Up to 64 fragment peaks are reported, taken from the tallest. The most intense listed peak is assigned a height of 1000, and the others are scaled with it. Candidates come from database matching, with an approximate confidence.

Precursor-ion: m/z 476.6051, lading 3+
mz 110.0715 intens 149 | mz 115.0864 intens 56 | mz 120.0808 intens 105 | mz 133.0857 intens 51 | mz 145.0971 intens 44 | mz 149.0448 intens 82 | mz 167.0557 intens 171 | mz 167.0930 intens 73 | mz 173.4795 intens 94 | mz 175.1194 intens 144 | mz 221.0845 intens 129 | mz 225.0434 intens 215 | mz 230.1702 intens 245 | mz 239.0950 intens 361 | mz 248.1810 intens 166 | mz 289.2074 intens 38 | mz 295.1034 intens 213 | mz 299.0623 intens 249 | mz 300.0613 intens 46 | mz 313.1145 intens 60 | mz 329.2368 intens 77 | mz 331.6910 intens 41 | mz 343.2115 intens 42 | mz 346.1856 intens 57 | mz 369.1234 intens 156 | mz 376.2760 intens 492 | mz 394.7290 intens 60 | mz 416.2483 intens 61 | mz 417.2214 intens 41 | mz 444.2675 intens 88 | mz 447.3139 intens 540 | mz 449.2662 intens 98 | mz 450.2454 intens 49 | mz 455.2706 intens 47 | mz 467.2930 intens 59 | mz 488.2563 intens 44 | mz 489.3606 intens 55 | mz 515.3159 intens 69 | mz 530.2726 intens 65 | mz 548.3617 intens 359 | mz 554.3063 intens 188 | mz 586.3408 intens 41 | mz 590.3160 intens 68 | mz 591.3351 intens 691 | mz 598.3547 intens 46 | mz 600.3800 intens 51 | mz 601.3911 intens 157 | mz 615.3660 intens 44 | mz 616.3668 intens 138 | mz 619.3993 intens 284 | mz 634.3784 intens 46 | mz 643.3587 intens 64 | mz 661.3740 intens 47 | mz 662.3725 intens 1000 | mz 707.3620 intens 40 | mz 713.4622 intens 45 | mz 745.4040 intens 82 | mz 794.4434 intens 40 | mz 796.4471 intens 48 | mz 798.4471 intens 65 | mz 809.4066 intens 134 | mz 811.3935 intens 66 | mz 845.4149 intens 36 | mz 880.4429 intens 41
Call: (tmt)-VFDAM(ox)ATAK(tmt), 99%
Modified residues: a TMT 6/10/11-plex tag on the N-terminus, oxidation on M5 and a TMT 6/10/11-plex tag on K9; Precursor mass error: +2.7 ppm; Cleavages seen: 7 of 8; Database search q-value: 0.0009; Source protein: ABC transporter domain-containing protein (CHLRE_14g618400v5, A0A2K3CXR7); Observed mass: 1426.793 Da
Fragment assignments: 120.0808 -> immonium F, 230.1702 -> cleaved tag, 329.2368 -> b1, 376.2760 -> y1, 447.3139 -> y2, 455.2706 -> precursor-CH4SO+++, 548.3617 -> y3, 591.3351 -> b3, 601.3911 -> y4-H2O, 619.3993 -> y4, 634.3784 -> a4, 662.3725 -> b4, 809.4066 -> b5, 880.4429 -> b6

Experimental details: Biological source: Chlamydomonas reinhardtii. Peptides were generated by digestion with trypsin. MS/MS on Orbitrap Fusion, fragmentation by HCD.